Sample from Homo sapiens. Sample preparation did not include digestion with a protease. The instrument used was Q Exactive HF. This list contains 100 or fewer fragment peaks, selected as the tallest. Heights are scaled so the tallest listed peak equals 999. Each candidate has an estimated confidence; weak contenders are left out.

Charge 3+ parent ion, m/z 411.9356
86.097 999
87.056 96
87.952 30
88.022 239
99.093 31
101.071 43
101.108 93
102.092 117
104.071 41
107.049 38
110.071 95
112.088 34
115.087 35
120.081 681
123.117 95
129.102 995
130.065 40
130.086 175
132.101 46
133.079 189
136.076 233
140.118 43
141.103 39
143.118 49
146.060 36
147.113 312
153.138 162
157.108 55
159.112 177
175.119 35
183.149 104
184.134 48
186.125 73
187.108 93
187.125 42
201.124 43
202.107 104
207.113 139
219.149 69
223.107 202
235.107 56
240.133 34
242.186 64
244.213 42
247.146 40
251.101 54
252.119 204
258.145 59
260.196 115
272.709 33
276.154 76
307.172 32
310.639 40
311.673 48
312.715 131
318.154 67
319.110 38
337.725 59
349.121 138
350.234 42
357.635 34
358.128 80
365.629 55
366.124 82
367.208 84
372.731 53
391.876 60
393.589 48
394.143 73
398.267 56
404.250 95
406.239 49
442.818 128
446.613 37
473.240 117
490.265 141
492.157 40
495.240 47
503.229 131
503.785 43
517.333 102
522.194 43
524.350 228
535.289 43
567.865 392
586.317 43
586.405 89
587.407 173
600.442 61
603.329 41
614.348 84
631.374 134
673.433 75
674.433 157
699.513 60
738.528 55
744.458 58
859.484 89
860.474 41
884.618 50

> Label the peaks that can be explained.
y1 +K 147.113; y2 +L 260.196; y5 +KLV 600.442; y6 +V 699.513; y8(2+) +GK 442.818; y9(2+) +Y 524.350; y10(2+) +S 567.865; b2 +VS 187.108; b5 +YGK 535.289; y1-H2O 129.102; y1-NH3 130.086; y2-H2O 242.186; a2 159.112; immonium L/I 86.097; immonium K 101.108; immonium Y 136.076

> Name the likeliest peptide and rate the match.
VSYGKVKLVLK
Estimated probability: 0.99
Other possibilities: -